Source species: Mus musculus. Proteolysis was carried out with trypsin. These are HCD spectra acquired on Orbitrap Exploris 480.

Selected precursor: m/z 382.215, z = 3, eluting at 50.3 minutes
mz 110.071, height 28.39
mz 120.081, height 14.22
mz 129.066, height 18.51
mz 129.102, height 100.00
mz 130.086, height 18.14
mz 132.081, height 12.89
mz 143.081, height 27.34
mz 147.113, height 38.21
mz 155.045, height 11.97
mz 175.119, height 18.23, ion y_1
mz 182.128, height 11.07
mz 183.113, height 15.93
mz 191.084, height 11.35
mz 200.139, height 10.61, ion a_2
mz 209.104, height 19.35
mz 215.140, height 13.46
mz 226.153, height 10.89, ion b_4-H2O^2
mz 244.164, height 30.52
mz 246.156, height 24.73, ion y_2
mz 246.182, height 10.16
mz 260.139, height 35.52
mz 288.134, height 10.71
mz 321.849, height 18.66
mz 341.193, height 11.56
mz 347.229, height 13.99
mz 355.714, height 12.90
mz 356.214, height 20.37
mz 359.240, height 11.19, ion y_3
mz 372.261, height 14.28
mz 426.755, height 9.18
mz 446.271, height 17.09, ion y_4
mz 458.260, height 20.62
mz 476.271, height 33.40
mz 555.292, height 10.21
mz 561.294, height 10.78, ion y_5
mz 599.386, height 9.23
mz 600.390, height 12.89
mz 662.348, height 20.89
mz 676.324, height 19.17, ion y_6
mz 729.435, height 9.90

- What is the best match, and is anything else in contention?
  * QVLKDDSLAR [high]

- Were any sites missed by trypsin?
  1 found, after K4.

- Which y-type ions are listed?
  y1, y2, y3, y4, y5 and y6.

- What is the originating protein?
  Inner nuclear membrane protein Man1 (Lemd3, Q9WU40), residues 281 to 290.